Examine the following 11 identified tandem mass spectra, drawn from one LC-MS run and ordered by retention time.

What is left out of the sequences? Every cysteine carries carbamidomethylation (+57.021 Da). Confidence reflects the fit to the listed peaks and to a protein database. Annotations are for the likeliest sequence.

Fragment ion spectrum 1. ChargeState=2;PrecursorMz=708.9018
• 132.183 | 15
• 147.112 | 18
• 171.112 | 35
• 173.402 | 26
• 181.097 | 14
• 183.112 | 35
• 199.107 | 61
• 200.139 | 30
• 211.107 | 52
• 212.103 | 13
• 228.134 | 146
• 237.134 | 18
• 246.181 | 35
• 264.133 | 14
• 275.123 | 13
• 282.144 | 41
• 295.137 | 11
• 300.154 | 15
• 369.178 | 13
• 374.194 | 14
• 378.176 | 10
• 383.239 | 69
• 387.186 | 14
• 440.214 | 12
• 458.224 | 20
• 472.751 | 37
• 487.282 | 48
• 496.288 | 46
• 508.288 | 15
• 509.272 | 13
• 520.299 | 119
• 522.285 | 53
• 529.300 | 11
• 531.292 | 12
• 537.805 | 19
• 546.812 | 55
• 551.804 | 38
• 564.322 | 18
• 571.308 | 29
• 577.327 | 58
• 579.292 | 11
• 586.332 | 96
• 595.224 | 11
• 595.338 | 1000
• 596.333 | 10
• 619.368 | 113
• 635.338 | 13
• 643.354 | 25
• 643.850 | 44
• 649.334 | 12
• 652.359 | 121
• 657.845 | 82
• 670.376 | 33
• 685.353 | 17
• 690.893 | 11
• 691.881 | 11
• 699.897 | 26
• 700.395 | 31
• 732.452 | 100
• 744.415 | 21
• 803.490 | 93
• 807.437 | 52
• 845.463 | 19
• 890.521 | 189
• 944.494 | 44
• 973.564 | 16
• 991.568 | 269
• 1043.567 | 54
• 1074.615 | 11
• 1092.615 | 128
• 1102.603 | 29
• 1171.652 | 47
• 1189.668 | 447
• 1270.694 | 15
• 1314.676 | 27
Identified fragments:
  147.112 y(1) +K
  246.181 y(2) +V
  383.239 y(3) +H
  520.299 y(4) +H
  619.368 y(5) +V
  732.452 y(6) +I
  803.490 y(7) +A
  890.521 y(8) +S
  991.568 y(9) +T
  496.288 y(9)^2
  1092.615 y(10) +T
  546.812 y(10)^2
  1189.668 y(11) +P
  595.338 y(11)^2
  652.359 y(12)^2 +N
  228.134 b(2) +IN
  685.353 b(7)
  1270.694 b(12)
  973.564 y(9)-H2O
  487.282 y(9)-H2O^2
  1074.615 y(10)-H2O
  537.805 y(10)-H2O^2
  1171.652 y(11)-H2O
  586.332 y(11)-H2O^2
  643.354 y(12)-H2O^2
  643.850 y(12)-NH3^2
  211.107 b(2)-NH3
  509.272 b(5)-H2O
  200.139 a(2)
  699.897 precursor-H2O^2
  700.395 precursor-NH3^2
  171.112 internal PT-CO
  181.097 internal PT-H2O
  199.107 internal PT
  212.103 internal NP
  237.134 internal VH
  275.123 internal HH
  282.144 internal PTT-H2O
  300.154 internal PTT
  374.194 internal VHH
  387.186 internal PTTS
  458.224 internal PTTSA
  571.308 internal PTTSAI
Ranked matches: {"INPTTSAIVHHVK": "very strong, 99%"}
PTMs: none
Precursor error: +0.4 ppm
Explained intensity: 82%

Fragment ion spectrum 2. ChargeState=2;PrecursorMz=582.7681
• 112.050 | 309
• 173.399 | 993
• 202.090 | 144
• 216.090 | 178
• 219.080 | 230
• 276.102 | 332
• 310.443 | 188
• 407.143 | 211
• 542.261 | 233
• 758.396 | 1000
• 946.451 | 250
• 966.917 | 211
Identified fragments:
  758.396 y(6)
  946.451 y(8) +GM
  219.080 b(2) +M[+15.9949]A
  276.102 b(3) +G
  407.143 b(4) +M
Ranked matches: {"M[+15.9949]AGMPYVSHR": "strong, 90%"}
PTMs: oxidation on M1
Precursor error: +0.1 ppm
Explained intensity: 47%

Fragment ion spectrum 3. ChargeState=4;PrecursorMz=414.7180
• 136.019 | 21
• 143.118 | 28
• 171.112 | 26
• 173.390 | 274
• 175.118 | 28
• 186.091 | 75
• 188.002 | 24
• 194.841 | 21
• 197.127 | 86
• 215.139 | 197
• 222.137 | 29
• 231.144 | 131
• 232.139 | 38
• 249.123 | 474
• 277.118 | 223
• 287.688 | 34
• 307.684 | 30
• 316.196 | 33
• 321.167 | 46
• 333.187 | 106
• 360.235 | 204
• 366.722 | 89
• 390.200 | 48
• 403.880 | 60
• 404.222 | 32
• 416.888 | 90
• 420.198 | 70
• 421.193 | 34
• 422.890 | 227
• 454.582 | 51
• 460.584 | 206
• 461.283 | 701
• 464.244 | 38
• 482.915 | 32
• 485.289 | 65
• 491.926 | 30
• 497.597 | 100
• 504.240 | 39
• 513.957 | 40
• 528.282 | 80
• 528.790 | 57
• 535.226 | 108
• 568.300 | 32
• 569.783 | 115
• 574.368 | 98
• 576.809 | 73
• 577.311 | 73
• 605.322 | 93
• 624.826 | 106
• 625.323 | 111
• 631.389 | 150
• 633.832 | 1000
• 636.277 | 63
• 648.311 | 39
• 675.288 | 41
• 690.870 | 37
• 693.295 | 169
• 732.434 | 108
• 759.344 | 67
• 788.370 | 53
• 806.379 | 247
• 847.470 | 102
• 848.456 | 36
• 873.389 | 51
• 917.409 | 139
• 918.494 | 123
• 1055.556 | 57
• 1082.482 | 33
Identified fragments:
  360.235 y(3) +GRK
  461.283 y(4) +T
  231.144 y(4)^2
  574.368 y(5) +L
  287.688 y(5)^2
  631.389 y(6) +G
  316.196 y(6)^2
  732.434 y(7) +T
  366.722 y(7)^2
  847.470 y(8) +D
  918.494 y(9) +A
  1055.556 y(10) +H
  528.282 y(10)^2
  576.809 y(11)^2 +P
  605.322 y(12)^2 +G
  403.880 y(12)^3
  633.832 y(13)^2 +G
  422.890 y(13)^3
  460.584 y(14)^3 +I
  277.118 b(2) +FE
  390.200 b(3) +I
  504.240 b(5) +GG
  1082.482 b(11)
  222.137 y(4)-H2O^2
  307.684 y(6)-NH3^2
  568.300 y(11)-NH3^2
  624.826 y(13)-H2O^2
  625.323 y(13)-NH3^2
  249.123 a(2)
  143.118 internal IG-CO
  171.112 internal IG
  197.127 internal LT-H2O
  215.139 internal LT
  577.311 y(11)^2 13C
Ranked matches: {"FEIGGPHADTGLTGRK": "very strong, 99%"}
PTMs: none
Precursor error: +0.1 ppm
Explained intensity: 68%

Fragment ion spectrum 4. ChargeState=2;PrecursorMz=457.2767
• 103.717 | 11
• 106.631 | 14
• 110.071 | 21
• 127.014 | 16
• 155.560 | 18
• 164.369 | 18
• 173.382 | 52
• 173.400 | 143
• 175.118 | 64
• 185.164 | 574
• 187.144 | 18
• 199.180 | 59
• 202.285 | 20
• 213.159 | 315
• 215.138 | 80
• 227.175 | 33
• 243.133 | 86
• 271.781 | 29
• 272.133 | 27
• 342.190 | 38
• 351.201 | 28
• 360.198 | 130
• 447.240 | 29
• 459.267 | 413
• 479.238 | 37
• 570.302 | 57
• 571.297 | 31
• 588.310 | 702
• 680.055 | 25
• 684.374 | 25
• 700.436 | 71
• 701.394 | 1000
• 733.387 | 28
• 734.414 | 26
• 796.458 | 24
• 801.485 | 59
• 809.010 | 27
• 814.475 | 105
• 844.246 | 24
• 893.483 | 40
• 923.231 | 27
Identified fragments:
  175.118 y(1) +R
  360.198 y(3) +AN
  459.267 y(4) +V
  588.310 y(5) +E
  701.394 y(6) +I
  351.201 y(6)^2
  814.475 y(7) +L
  213.159 b(2) +VL
  272.133 y(2)-NH3
  342.190 y(3)-H2O
  570.302 y(5)-H2O
  185.164 a(2)
  199.180 internal LI-CO
  215.138 internal IE-CO
  227.175 internal LI
  243.133 internal IE
Ranked matches: {"VLIEVANR": "very strong, 99%"}
PTMs: none
Precursor error: -0.5 ppm
Explained intensity: 82%

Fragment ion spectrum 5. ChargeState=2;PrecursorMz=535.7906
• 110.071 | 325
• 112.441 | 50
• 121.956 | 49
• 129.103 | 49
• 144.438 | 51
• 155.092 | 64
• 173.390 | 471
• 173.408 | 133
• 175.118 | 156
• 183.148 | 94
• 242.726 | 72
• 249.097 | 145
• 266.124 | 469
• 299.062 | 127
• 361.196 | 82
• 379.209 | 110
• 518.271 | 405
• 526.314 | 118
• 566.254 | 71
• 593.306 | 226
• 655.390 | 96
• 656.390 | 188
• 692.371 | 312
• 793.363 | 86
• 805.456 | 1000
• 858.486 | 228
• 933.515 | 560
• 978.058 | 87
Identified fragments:
  175.118 y(1) +R
  593.306 y(5)
  692.371 y(6) +V
  805.456 y(7) +L
  933.515 y(8) +Q
  266.124 b(2) +HQ
  379.209 b(3) +L
  249.097 b(2)-NH3
  361.196 b(3)-H2O
  518.271 b(5)-NH3
  110.071 imm. H
Ranked matches: {"HQLVGVFDR": "very strong, 99%"}
PTMs: none
Precursor error: -0.2 ppm
Explained intensity: 65%

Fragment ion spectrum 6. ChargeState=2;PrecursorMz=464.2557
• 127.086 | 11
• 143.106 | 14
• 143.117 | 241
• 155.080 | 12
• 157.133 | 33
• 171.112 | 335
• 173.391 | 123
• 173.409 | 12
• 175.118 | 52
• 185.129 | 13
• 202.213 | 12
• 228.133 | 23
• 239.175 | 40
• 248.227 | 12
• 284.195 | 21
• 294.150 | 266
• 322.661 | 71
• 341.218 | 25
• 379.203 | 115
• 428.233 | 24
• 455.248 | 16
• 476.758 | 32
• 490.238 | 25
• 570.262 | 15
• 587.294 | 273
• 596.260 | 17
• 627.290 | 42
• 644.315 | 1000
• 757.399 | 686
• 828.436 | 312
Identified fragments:
  175.118 y(1) +R
  490.238 y(3) +WE
  587.294 y(4) +P
  294.150 y(4)^2
  644.315 y(5) +G
  322.661 y(5)^2
  757.399 y(6) +I
  379.203 y(6)^2
  828.436 y(7) +A
  171.112 b(2) +VA
  284.195 b(3) +I
  341.218 b(4) +G
  570.262 y(4)-NH3
  627.290 y(5)-NH3
  143.117 a(2)
  455.248 precursor-H2O^2
  127.086 internal GP-CO
  155.080 internal GP
  157.133 internal AI-CO
  185.129 internal AI
Ranked matches: {"VAIGPWER": "very strong, 99%"}
PTMs: none
Precursor error: -0.6 ppm
Explained intensity: 92%

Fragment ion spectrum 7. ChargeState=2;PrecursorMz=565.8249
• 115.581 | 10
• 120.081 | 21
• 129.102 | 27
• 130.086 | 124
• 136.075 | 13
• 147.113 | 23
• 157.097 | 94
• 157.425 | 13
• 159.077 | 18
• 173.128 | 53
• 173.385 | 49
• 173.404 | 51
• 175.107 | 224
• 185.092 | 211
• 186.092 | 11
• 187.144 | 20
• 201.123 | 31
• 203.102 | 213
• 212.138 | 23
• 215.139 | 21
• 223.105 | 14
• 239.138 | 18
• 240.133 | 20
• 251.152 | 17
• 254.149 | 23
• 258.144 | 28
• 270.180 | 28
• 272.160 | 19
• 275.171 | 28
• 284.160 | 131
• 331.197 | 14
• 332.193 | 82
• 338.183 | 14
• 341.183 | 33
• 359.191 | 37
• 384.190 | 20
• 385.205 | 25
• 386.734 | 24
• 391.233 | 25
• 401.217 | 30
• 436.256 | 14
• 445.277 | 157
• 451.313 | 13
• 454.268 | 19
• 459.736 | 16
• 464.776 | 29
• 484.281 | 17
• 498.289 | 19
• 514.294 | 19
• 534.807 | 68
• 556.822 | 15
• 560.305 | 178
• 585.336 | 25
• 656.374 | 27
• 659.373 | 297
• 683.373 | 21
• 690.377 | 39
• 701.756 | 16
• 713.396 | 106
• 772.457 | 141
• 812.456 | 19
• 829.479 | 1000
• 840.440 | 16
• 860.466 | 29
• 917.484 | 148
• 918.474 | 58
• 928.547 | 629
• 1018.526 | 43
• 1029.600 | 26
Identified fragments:
  147.113 y(1) +K
  275.171 y(2) +Q
  332.193 y(3) +G
  445.277 y(4) +L
  560.305 y(5) +D
  659.373 y(6) +V
  772.457 y(7) +L
  386.734 y(7)^2
  829.479 y(8) +G
  928.547 y(9) +V
  464.776 y(9)^2
  1029.600 y(10) +T
  203.102 b(2) +TT
  359.191 b(4) +VG
  129.102 y(1)-H2O
  130.086 y(1)-NH3
  258.144 y(2)-NH3
  812.456 y(8)-NH3
  185.092 b(2)-H2O
  284.160 b(3)-H2O
  341.183 b(4)-H2O
  454.268 b(5)-H2O
  175.107 a(2)
  331.197 a(4)
  556.822 precursor-H2O^2
  157.097 internal VG
  173.128 internal TV-CO
  201.123 internal TV
  270.180 internal VGL
  385.205 internal GLVD
Ranked matches: {"TTVGLVDLGQK": "very strong, 99%"}
PTMs: none
Precursor error: +0.8 ppm
Explained intensity: 78%

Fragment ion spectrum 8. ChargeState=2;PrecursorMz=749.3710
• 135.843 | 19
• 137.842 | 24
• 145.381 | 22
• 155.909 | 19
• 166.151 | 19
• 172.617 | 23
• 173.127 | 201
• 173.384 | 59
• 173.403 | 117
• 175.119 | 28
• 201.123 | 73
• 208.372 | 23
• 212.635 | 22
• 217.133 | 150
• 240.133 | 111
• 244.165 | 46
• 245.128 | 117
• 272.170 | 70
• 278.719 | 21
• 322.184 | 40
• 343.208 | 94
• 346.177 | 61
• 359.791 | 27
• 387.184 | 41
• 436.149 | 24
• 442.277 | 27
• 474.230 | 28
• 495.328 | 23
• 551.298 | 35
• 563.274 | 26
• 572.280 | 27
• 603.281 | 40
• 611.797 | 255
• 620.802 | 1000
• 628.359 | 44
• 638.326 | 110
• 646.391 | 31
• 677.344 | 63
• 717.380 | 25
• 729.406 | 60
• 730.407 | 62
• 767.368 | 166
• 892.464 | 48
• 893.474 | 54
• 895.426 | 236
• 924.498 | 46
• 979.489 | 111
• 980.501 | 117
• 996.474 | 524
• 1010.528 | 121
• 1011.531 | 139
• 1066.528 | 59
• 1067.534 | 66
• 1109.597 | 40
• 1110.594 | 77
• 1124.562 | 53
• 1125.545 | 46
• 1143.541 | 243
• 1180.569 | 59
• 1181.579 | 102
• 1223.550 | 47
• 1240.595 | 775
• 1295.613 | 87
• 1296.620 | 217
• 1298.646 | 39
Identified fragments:
  175.119 y(1) +R
  322.184 y(2) +F
  551.298 y(4) +TQ
  638.326 y(5) +S
  767.368 y(6) +E
  895.426 y(7) +Q
  996.474 y(8) +T
  1143.541 y(9) +F
  572.280 y(9)^2
  1240.595 y(10) +P
  620.802 y(10)^2
  677.344 y(11)^2 +I
  563.274 y(9)-H2O^2
  611.797 y(10)-H2O^2
  240.133 b(3)-H2O
  217.133 internal PF-CO
  245.128 internal PF
  346.177 internal PFT
  603.281 internal PFTQE
Ranked matches: {"GSIPFTQESTQFR": "very strong, 99%"}
PTMs: none
Precursor error: +1.0 ppm
Explained intensity: 59%
Probably co-isolated: SLDGGSSYTWVAPR, 2+, precursor 748.36. Ions: b(2) 201.123, y(2) 272.170, y(3) 343.208, y(4) 442.277, y(5) 628.359, y(6) 729.406, y(7) 892.464, y(9) 1066.528, y(11) 1180.569

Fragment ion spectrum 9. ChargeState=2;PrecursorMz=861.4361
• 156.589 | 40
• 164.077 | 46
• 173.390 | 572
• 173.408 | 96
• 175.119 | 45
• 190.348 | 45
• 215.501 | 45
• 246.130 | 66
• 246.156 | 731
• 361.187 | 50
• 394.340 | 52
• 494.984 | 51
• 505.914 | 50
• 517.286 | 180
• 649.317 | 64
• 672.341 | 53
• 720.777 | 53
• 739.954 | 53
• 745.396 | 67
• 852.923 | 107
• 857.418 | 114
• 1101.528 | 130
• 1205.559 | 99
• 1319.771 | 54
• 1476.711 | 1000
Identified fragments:
  175.119 y(1) +R
  246.156 y(2) +A
  361.187 y(3) +D
  517.286 y(4) +R
  745.396 y(6) +LD
  1476.711 b(13)
  857.418 y(7)-NH3
  1101.528 y(9)-NH3
  672.341 b(12)-H2O^2
  852.923 precursor-NH3^2
Ranked matches: {"GYAQAIMIELDRDAR": "strong, 90%"}
PTMs: none
Precursor error: +0.6 ppm
Explained intensity: 64%

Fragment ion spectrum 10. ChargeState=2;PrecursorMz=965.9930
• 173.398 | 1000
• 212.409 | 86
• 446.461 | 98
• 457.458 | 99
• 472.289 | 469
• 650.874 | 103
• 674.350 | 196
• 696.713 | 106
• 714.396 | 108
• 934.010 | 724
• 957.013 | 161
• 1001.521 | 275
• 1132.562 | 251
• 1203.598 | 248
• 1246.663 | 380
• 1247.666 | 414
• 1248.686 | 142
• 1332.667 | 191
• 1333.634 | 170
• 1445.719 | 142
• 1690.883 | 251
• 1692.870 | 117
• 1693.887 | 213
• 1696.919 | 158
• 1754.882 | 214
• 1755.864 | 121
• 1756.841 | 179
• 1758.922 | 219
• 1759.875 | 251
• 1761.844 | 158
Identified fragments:
  472.289 y(4)
  674.350 y(6) +SD
  1001.521 y(9) +DLV
  1132.562 y(10) +M
  1203.598 y(11) +A
  1332.667 y(12) +E
  1445.719 y(13) +I
  1756.841 b(17)
Ranked matches: {"GVVETIEAMDLVSDPSIR": "strong, 90%"}
PTMs: none
Precursor error: -0.2 ppm
Explained intensity: 27%

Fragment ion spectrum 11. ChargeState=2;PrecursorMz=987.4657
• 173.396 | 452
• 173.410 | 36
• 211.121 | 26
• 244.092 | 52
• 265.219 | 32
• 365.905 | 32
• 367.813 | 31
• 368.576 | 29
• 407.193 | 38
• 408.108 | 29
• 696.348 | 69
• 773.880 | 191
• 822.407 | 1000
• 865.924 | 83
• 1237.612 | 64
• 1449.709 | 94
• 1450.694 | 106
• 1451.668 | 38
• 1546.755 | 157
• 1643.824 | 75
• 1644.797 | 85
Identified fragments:
  696.348 y(5)
  1237.612 y(10)
  1449.709 y(12) +PD
  1546.755 y(13) +P
  773.880 y(13)^2
  822.407 y(14)^2 +P
  865.924 y(15)^2 +S
  244.092 b(2) +DQ
  407.193 internal PPPD
Ranked matches: {"DQSPPPDGEELITFWSR": "strong, 90%"}
PTMs: none
Precursor error: +0.1 ppm
Explained intensity: 64%

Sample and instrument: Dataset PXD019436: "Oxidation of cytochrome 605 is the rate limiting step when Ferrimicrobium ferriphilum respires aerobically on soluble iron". This sample is of Ferrimicrobium acidiphilum DSM 19497 origin. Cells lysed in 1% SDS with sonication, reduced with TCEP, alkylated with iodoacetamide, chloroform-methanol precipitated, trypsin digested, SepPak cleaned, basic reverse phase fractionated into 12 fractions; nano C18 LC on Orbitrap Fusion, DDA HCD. Enzyme: trypsin. Instrument: Orbitrap Fusion, HCD.